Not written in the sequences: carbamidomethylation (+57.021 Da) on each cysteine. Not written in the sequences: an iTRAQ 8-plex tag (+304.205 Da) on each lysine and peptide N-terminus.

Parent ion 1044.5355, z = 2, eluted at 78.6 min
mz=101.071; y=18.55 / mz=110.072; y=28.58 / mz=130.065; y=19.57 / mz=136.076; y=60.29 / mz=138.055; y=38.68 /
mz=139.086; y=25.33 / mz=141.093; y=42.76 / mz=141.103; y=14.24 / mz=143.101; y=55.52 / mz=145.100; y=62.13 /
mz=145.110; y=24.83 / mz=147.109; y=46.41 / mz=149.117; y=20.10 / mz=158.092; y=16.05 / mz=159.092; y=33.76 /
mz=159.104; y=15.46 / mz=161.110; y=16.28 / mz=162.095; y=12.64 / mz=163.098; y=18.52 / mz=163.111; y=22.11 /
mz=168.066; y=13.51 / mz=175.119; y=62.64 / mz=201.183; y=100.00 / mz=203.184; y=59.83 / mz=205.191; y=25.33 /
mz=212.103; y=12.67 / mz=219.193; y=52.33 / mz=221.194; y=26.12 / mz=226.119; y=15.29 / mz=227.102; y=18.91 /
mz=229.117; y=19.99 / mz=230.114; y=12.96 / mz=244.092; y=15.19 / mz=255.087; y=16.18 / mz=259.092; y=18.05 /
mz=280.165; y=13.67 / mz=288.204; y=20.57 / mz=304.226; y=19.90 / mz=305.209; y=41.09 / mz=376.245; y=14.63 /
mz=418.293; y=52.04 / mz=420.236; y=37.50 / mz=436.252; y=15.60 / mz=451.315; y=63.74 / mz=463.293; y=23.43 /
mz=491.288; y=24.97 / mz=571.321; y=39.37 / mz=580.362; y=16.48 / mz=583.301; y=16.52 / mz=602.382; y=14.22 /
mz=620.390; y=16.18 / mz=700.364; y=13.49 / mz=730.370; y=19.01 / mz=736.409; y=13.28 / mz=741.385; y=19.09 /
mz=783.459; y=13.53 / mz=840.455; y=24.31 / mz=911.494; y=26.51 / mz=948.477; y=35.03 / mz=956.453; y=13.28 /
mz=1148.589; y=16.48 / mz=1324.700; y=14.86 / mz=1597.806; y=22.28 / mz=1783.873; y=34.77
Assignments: y1 +R at 175.119; y6 at 736.409; y11 at 1324.700; y14 +GTD at 1597.806; b1 +W at 491.288; y1-NH3 at 158.092; a1 at 463.293; immonium Q at 101.071; immonium Y at 136.076; immonium W at 159.092
Rank 1: WGTDEAQFIYILGN[Deamidated]R, uncertain
Neutral mass: 2087.056 Da

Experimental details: Sample: Homo sapiens. The study looks for proteins that differ in uterosacral ligament connective tissue between women with pelvic organ prolapse and control women. Tissue from four prolapse patients and four controls was labelled with iTRAQ, and the labelled samples were pooled and analysed together; candidates were checked by western blot. Digestion enzyme: trypsin. MS/MS acquired on Q Exactive.